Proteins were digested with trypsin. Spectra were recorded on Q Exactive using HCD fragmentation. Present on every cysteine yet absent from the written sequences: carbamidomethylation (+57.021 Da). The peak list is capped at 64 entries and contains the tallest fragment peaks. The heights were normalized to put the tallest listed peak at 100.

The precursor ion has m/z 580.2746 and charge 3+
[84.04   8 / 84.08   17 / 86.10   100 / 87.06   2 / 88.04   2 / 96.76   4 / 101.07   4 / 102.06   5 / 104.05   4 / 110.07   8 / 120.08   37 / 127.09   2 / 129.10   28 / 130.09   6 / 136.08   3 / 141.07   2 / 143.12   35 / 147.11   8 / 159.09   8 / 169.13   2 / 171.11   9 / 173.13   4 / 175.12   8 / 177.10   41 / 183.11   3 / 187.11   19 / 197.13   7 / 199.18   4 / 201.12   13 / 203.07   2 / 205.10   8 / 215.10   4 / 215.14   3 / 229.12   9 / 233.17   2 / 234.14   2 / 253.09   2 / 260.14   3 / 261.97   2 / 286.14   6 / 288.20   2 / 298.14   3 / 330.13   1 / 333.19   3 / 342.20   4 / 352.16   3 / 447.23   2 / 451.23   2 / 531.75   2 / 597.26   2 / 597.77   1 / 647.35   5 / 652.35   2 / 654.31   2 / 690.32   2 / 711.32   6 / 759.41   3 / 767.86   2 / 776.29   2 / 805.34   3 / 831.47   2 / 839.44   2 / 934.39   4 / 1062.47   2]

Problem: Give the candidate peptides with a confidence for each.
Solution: GFIDLMKEDNENWK
How sure: 99%

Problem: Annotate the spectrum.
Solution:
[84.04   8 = E-H2O immonium / 84.08   17 = K-NH3 immonium / 86.10   100 = L/I immonium / 87.06   2 = N immonium / 88.04   2 = D immonium / 96.76   4 = n/a / 101.07   4 = n/a / 102.06   5 = E immonium / 104.05   4 = M immonium / 110.07   8 = n/a / 120.08   37 = F immonium / 127.09   2 = n/a / 129.10   28 = y1-H2O / 130.09   6 = y1-NH3 / 136.08   3 = n/a / 141.07   2 = n/a / 143.12   35 = n/a / 147.11   8 = y1 / 159.09   8 = W immonium / 169.13   2 = n/a / 171.11   9 = n/a / 173.13   4 = n/a / 175.12   8 = n/a / 177.10   41 = a2 / 183.11   3 = n/a / 187.11   19 = n/a / 197.13   7 = n/a / 199.18   4 = n/a / 201.12   13 = internal ID-CO / 203.07   2 = n/a / 205.10   8 = b2 / 215.10   4 = n/a / 215.14   3 = n/a / 229.12   9 = internal ID / 233.17   2 = n/a / 234.14   2 = n/a / 253.09   2 = n/a / 260.14   3 = internal MK / 261.97   2 = n/a / 286.14   6 = n/a / 288.20   2 = n/a / 298.14   3 = n/a / 330.13   1 = n/a / 333.19   3 = y2 / 342.20   4 = internal IDL / 352.16   3 = n/a / 447.23   2 = y3 / 451.23   2 = n/a / 531.75   2 = y8++ / 597.26   2 = y9++ / 597.77   1 = n/a / 647.35   5 = n/a / 652.35   2 = n/a / 654.31   2 = n/a / 690.32   2 = y5 / 711.32   6 = y11++ / 759.41   3 = n/a / 767.86   2 = y12++ / 776.29   2 = n/a / 805.34   3 = y6 / 831.47   2 = n/a / 839.44   2 = n/a / 934.39   4 = y7 / 1062.47   2 = y8]

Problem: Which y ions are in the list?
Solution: y1, y2, y3, y5, y6, y7, y8, y9, y11 and y12.

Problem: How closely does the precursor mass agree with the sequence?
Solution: Referenced to the computed m/z of 580.2750, the error is -0.7 ppm.

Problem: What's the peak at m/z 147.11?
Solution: m/z 147.11 = y1; the last residue (K), charge 1+.

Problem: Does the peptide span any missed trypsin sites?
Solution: Yes: after K7 (1 in all).